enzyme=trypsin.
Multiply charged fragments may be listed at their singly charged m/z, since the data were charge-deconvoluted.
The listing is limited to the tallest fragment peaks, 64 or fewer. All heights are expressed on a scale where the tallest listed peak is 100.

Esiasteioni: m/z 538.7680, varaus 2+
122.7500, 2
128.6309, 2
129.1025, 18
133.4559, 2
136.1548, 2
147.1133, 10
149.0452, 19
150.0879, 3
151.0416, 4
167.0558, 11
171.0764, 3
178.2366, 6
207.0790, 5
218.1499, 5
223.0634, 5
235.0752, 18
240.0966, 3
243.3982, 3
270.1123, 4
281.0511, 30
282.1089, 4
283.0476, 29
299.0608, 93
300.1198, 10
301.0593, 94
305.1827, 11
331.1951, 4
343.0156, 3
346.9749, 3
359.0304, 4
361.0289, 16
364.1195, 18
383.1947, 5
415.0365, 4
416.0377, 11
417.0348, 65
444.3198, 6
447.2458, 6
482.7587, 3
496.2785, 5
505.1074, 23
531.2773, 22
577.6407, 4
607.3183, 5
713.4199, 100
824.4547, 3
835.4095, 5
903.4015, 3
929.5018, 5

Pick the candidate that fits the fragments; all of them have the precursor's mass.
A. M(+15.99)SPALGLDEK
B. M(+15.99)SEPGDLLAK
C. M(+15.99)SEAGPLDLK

B, which is M(+15.99)SEPGDLLAK. Matched b and y ions by option: 3 for A, 7 for B and 5 for C.

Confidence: near certain, 99%
Marked peaks: {"y1-H2O": 129.10, "y1": 147.11, "b2-CH4SO": 171.08, "a2": 207.08, "y2": 218.15, "b2": 235.08, "b3-CH4SO": 300.12, "b3": 364.12, "internal PGDL": 383.19, "y4": 444.32, "internal PGDLL": 496.28, "y7": 713.42, "y8-H2O": 824.45, "y9": 929.50}